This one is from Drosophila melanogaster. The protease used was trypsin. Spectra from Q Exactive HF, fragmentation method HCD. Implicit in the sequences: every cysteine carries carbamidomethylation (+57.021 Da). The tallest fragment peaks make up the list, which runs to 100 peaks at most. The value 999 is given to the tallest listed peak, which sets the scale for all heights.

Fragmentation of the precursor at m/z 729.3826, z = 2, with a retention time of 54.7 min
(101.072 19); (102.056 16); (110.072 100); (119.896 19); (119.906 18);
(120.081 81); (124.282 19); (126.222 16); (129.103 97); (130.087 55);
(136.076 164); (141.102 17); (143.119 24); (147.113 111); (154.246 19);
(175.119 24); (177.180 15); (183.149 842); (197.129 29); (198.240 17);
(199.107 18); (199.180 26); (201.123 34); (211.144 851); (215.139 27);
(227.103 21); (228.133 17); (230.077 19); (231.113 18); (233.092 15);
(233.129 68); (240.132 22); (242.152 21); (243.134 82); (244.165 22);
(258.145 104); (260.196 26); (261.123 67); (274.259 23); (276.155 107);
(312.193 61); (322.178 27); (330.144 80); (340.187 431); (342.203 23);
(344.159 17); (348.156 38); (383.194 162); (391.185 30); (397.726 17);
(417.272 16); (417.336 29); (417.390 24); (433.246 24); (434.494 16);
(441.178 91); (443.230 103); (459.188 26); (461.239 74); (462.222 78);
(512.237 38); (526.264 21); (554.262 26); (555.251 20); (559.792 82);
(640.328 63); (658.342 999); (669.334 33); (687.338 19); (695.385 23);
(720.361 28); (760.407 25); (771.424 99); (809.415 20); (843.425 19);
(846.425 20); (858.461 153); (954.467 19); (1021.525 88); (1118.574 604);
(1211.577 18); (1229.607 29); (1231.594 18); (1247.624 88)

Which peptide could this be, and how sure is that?
PLEPYSIPVADEK, 99%

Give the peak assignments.
mz,ion
102.056,immonium E
129.103,y1-H2O
130.087,y1-NH3
136.076,immonium Y
147.113,y1
183.149,a2
197.129,int PV
199.107,int EP-CO
201.123,int SI
211.144,b2
215.139,int LE-CO
227.103,int EP
233.129,int PY-CO
243.134,int LE
258.145,y2-H2O
261.123,int PY
276.155,y2
312.193,a3
322.178,b3-H2O
330.144,int PYS-H2O
340.187,b3
348.156,int PYS
383.194,int PVAD
391.185,y3
461.239,int PYSI
462.222,y4
512.237,int PVADE
559.792,y10++
640.328,y6-H2O
658.342,y6
669.334,b6-H2O
687.338,b6
771.424,y7
858.461,y8
1021.525,y9
1118.574,y10
1229.607,y11-H2O
1247.624,y11

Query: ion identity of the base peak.
Peak at m/z 658.342, assigned y6: the last 6 residues (PVADEK), charge 1+.

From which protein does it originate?
GH07444p (Dmel\CG1309, Q9VZF1), residues 439 to 451.

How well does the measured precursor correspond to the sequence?
Using the theoretical m/z of 729.3798, one obtains an error of +3.9 ppm.

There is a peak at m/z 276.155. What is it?
What appears at m/z 276.155 is y2, namely the last 2 residues (EK), charge 1+.